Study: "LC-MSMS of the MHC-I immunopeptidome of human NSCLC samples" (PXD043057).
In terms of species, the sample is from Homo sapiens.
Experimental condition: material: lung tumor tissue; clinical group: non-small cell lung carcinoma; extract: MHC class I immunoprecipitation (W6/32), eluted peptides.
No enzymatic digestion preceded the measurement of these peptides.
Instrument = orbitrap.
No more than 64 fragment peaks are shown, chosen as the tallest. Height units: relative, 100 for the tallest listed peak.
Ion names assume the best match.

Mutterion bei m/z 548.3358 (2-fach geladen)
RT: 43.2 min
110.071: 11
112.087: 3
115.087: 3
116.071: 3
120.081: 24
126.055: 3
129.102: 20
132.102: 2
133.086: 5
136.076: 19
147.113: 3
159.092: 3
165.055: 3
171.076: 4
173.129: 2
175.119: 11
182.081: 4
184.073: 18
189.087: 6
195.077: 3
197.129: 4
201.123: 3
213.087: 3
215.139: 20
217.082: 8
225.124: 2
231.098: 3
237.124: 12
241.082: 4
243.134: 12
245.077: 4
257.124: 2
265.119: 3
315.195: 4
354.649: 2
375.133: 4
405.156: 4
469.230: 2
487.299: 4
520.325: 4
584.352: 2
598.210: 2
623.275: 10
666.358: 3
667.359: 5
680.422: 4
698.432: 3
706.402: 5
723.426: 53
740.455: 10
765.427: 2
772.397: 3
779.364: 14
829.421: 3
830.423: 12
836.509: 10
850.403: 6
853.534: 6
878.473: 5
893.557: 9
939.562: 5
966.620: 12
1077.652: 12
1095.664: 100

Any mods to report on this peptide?
Modifications to report: none.

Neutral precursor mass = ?
First m/z − 1.00728, then × 2: 1094.657 Da.

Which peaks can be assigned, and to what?
112.087 (imm R-NH3), 175.119 (y1), 215.139 (a2), 225.124 (b2-H2O), 243.134 (b2), 487.299 (y4), 723.426 (y6-NH3), 740.455 (y6), 836.509 (y7-NH3), 853.534 (y7), 966.620 (y8), 1095.664 (p)

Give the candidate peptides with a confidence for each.
ELLPRLQAR
Match confidence: 0.98

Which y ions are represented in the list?
y1, y4, y6, y7 and y8.

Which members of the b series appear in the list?
b2.